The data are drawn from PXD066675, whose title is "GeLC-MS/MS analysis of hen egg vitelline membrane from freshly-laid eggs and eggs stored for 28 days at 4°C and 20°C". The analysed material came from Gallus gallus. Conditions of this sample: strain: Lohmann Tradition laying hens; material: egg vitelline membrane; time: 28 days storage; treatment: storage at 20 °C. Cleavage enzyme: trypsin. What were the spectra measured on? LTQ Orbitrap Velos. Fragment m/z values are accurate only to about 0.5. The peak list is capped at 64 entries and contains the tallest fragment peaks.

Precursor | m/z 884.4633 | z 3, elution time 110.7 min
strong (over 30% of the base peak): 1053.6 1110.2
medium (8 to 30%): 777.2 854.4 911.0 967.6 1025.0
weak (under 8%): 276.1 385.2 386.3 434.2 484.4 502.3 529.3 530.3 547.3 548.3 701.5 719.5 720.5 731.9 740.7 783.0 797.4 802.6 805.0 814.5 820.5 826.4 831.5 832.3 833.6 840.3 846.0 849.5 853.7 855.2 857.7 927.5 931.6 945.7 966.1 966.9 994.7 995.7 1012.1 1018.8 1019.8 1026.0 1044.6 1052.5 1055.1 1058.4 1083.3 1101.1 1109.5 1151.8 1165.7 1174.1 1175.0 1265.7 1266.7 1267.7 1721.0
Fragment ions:
m/z 385.2: y3 +PLR
m/z 484.4: y4 +V
m/z 740.7: y13²⁺
m/z 797.4: y14²⁺ +I
m/z 854.4: y15²⁺ +N
m/z 966.9: y17²⁺ +IL
m/z 1025.0: y18²⁺ +D
m/z 1109.5: y20²⁺ +LG
m/z 434.2: b4
m/z 547.3: b5 +L
m/z 832.3: b8 +GDI
m/z 1266.7: y23-H2O²⁺
m/z 777.2: y21-H2O³⁺ or y21-NH3³⁺
m/z 386.3: y3+i
m/z 548.3: b5+i
Possible identities:
1. TGFQLGDILNIQAEVSTENHVPLR, probability 0.99
Formula: C116H187N33O38; Precursor mass error: -1.3 ppm; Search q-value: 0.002; Neutral mass: 2650.368 Da